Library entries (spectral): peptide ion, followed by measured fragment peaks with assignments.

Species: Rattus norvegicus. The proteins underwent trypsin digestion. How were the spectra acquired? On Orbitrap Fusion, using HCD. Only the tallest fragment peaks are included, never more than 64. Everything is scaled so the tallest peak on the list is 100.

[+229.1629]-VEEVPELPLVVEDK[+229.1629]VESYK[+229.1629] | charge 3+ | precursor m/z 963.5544
120.081	9	?
136.075	5	imm(Y)
157.134	4	?
173.150	5	?
175.119	4	?
176.159	7	?
183.149	12	int LP-CO
186.153	6	?
188.159	10	?
197.128	3	int VP
199.108	7	int PE-CO
201.123	3	int EV-CO
211.144	8	int LP
227.102	17	int PE
229.118	3	int EV
230.170	100	whole tag
230.176	5	?
248.181	7	?
259.093	4	int EE
301.243	11	a1
310.212	5	int PLV
329.239	14	b1
340.186	9	int PEL
343.161	3	?
376.276	28	y1
383.193	5	?
428.270	5	?
430.286	7	a2
447.313	4	?
456.265	12	?
458.281	23	b2
504.335	5	?
539.339	6	y2
559.329	19	a3
587.289	4	?
587.323	54	b3
592.329	12	?
606.374	15	y6++
626.370	12	y3
651.403	6	?
658.397	13	a4
676.385	4	?
684.377	11	?
686.391	35	b4
705.412	10	?
747.423	3	?
748.455	3	?
755.413	5	y4
776.450	10	?
777.942	4	y9++
798.417	6	?
799.422	8	?
802.452	4	?
854.480	5	y5
867.476	3	?
884.498	5	?
911.503	5	?
912.489	24	b6
932.544	7	y12++
1014.546	4	?
1025.567	10	b7
1053.612	3	y14++
1211.736	4	y6
1351.764	4	?
Estimated probability: 0.99